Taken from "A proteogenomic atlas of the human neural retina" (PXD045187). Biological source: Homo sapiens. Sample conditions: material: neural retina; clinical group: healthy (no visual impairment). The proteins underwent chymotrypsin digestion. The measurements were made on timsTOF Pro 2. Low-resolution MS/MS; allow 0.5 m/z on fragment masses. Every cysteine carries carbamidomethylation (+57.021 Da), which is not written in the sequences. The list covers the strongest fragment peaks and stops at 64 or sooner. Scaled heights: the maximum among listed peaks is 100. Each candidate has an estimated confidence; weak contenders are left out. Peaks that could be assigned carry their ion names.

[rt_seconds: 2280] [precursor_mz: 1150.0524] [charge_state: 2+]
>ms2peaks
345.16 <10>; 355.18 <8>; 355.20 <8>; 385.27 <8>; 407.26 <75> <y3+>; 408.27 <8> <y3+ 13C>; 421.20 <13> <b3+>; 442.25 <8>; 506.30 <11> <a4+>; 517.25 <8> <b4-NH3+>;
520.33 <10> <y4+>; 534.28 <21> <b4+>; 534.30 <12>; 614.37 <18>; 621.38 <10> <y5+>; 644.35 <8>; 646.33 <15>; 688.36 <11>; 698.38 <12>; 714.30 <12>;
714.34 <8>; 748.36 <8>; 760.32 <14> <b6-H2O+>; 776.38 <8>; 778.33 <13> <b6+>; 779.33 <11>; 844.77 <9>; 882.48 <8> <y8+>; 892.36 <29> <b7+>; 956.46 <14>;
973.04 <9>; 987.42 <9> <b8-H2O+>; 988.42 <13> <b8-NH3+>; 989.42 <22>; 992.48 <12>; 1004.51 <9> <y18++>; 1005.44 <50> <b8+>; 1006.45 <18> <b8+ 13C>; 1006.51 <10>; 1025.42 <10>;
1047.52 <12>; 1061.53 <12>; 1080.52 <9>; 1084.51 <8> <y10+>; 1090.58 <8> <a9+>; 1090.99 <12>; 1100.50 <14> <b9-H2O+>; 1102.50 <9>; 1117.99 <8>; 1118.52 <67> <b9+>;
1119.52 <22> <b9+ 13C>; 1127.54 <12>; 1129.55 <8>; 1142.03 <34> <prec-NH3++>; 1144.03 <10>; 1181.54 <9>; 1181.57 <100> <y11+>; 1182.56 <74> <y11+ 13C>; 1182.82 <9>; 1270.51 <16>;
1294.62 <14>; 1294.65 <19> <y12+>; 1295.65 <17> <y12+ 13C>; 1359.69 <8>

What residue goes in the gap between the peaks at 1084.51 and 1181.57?
gap=97.06; residue=proline (P); residue mass=97.05

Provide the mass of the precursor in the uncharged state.
2298.090 Da, where the mass equals 2 times (m/z − 1.00728).

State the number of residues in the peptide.
20 amino acid residues.

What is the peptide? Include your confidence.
{"YQEIDENILPSDFGGTLPKY": "99%"}

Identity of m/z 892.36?
That peak, m/z 892.36, is b7+: the first 7 residues (YQEIDEN), charge 1+.